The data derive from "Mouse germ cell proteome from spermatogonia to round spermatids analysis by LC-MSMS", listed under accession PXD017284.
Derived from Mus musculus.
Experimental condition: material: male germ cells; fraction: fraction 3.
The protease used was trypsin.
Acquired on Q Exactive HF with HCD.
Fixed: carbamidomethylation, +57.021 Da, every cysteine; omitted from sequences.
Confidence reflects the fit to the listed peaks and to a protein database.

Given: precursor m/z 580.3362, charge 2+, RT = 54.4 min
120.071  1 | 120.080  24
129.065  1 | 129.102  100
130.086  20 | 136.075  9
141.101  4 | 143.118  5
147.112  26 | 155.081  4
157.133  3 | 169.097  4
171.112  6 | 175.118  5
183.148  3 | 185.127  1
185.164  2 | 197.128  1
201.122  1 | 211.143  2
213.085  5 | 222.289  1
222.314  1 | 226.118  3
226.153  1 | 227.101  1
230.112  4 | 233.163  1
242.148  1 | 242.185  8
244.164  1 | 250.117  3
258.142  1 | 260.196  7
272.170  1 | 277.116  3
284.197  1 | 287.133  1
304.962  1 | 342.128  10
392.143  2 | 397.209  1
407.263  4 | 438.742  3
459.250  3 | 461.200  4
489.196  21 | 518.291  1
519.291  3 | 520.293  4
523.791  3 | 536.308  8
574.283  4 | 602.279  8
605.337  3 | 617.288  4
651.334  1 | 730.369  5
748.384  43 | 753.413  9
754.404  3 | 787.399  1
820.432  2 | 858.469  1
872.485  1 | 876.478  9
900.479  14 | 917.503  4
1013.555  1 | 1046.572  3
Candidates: {"LGLKPDEFIK": "99%"}
Modifications: none; Mass error: -6.0 ppm; Taxon: Mus musculus; Neutral mass: 1158.658 Da
Peak identities:
* 120.080 = imm F
* 129.102 = y1-H2O
* 130.086 = y1-NH3
* 143.118 = a2
* 147.112 = y1
* 171.112 = b2
* 213.085 = PD internal
* 226.153 = KP internal
* 242.185 = y2-H2O
* 260.196 = y2
* 277.116 = EF internal
* 284.197 = b3
* 342.128 = PDE internal
* 392.143 = DEF internal
* 407.263 = y3
* 438.742 = y7^2+
* 489.196 = PDEF internal
* 518.291 = y4-H2O
* 523.791 = y9^2+
* 536.308 = y4
* 602.279 = PDEFI internal
* 651.334 = y5
* 730.369 = y6-H2O
* 748.384 = y6
* 753.413 = b7
* 858.469 = y7-H2O
* 872.485 = a8
* 876.478 = y7
* 900.479 = b8
* 1013.555 = b9
* 1046.572 = y9